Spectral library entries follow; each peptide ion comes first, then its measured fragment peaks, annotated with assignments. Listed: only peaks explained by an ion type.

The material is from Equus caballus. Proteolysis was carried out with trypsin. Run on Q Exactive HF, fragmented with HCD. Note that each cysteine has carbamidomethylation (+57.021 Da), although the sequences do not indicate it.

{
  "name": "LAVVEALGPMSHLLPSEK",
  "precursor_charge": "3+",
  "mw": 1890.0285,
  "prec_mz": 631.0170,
  "mz": [147.113, 157.133, 185.129, 201.088, 201.124, 229.118, 258.146, 284.196, 300.155, 363.186, 460.241, 569.804, 598.313, 654.855, 681.376, 690.372, 754.896, 804.415, 823.466, 910.504, 1138.596, 1195.611],
  "rel_int": [24, 51, 100, 18, 13, 22, 17, 39, 23, 15, 78, 20, 53, 14, 33, 20, 14, 14, 11, 17, 35, 44],
  "ion": ["y1", "a2", "b2", "int. EA", "int. VE-28", "int. VE", "y2-18", "b3", "int. VEA", "y3", "y4", "y10^2", "y11^2", "y12^2", "y13-18^2", "y13^2", "y14^2", "y15^2", "y7", "y8", "y10", "y11"]
}
Certainty: 99%

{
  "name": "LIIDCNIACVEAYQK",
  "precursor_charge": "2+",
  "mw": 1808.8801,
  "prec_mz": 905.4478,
  "mz": [199.181, 227.176, 229.118, 257.163, 258.143, 275.081, 275.172, 276.065, 388.167, 389.150, 438.235, 455.287, 460.188, 503.190, 509.272, 638.315, 712.340, 729.365, 737.385, 842.448, 896.445, 897.417, 968.452, 1081.546, 1195.584, 1355.608, 1453.615, 1470.640, 1583.720],
  "rel_int": [85, 76, 6, 6, 9, 6, 11, 5, 6, 13, 23, 6, 8, 22, 27, 26, 5, 10, 16, 9, 5, 41, 100, 19, 24, 21, 6, 46, 26],
  "ion": ["a2", "b2", "int. ID", "y2-18", "y2-17", "int. CN", "y2", "int. DC", "int. CNI", "int. IDC", "y3", "b4", "int. ACVE", "int. IDCN", "y4", "y5", "b6-17", "b6", "y6", "b7", "prec-18^2", "y7", "y8", "y9", "y10", "y11", "y12-17", "y12", "y13"]
}
Certainty: 99%

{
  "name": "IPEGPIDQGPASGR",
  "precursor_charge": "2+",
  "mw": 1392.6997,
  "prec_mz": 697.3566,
  "mz": [175.119, 183.149, 211.144, 284.125, 340.189, 397.205, 487.266, 499.259, 527.768, 544.283, 609.293, 631.811, 632.297, 640.816, 672.344, 787.371, 997.509, 1054.528, 1183.571, 1280.624],
  "rel_int": [5, 8, 10, 8, 6, 4, 8, 7, 12, 17, 7, 7, 4, 100, 23, 21, 18, 35, 26, 8],
  "ion": ["y1", "a2", "b2", "int. PEG", "b3", "b4", "y5", "y10^2", "y11^2", "y6", "int. PEGPID", "y13-18^2", "y13-17^2", "y13^2", "y7", "y8", "y10", "y11", "y12", "y13"]
}
Certainty: 99%